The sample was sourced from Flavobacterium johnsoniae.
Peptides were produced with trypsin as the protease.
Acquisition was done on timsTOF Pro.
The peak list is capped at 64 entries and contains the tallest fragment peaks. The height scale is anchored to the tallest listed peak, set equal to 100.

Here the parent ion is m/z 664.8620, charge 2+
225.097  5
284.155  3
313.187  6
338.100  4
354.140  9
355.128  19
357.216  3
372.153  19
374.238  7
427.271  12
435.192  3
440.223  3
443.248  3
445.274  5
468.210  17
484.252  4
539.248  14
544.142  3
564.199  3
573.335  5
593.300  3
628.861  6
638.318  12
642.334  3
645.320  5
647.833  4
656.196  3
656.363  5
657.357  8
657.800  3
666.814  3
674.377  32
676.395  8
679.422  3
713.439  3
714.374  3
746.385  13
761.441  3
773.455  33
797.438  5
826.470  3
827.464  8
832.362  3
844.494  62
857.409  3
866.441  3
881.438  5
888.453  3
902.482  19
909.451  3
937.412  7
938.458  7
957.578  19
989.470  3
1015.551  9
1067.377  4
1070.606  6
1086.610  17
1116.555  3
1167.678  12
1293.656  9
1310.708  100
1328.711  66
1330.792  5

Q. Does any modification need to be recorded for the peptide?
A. None.

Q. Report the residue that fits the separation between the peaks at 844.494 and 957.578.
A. The step is 113.084; leucine or isoleucine (L/I) has residue mass 113.084 and matches it.

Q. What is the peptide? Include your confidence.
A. QNEIAVTQAINK (confidence 99%)

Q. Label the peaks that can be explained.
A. y3 at 374.238, y4 at 445.274, y5 at 573.335, y6 at 674.377, y7 at 773.455, y8 at 844.494, y9 at 957.578, y10 at 1086.610, b3 at 372.153, y3-NH3 at 357.216, y6-H2O at 656.363, y6-NH3 at 657.357, y8-H2O at 826.470, y8-NH3 at 827.464, b2-H2O at 225.097, b3-H2O at 354.140, b3-NH3 at 355.128, b4-NH3 at 468.210, b5-NH3 at 539.248, b6-NH3 at 638.318, b8-H2O at 866.441, b9-NH3 at 938.458, precursor at 1328.711, internal QAI at 313.187

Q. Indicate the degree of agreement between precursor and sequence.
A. The theoretical m/z is 664.8621, which gives an error of -0.1 ppm.

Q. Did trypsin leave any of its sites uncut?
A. It has none.

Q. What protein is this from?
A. Ferritin (Fjoh_0690, A5FM49), residues 101 to 112.